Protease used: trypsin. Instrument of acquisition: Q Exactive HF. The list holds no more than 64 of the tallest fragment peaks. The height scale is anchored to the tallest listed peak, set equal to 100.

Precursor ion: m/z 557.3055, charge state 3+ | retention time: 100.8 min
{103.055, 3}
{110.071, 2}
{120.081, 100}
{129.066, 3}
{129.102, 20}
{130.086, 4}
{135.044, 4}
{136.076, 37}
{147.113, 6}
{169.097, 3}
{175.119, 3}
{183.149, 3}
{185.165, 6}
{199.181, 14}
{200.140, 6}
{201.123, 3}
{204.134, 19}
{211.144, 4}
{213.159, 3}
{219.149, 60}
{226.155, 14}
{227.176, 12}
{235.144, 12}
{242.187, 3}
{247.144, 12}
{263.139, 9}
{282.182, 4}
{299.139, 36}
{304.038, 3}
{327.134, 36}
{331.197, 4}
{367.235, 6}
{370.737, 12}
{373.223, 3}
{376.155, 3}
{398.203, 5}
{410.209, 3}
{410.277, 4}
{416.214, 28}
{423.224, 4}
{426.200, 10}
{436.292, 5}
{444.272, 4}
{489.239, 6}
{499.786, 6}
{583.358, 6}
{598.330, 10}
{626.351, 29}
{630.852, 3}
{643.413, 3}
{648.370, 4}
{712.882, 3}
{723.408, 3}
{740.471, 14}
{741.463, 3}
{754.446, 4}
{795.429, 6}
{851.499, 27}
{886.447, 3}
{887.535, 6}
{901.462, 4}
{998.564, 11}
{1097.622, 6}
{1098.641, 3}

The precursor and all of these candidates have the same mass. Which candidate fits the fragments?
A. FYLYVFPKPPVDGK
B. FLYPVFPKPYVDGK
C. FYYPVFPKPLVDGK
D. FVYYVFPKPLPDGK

It's D: FVYYVFPKPLPDGK. Matching the b and y ions to the spectrum gives 2 for A, 2 for B, 2 for C and 11 for D.

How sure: 0.99
Assigned peaks:
- 120.081: Imm-F
- 219.149: a2
- 136.076: Imm-Y
- 299.139: YY-CO internal
- 327.134: YY internal
- 626.351: y6
- 416.214: y4
- 851.499: y8
- 129.102: y1-H2O
- 204.134: y2
- 226.155: PK internal
- 247.144: b2
- 235.144: VY-CO internal
- 998.564: y9
- 426.200: VYY internal
- 263.139: VY internal
- 499.786: y9²⁺
- 147.113: y1
- 436.292: PKPL internal
- 398.203: y4-H2O
- 754.446: y7
- 648.370: PKPLPD internal
- 423.224: PLPD internal
- 130.086: y1-NH3
- 211.144: PL internal
- 373.223: FPK internal
- 630.852: y11²⁺
- 410.209: b3
- 183.149: PL-CO internal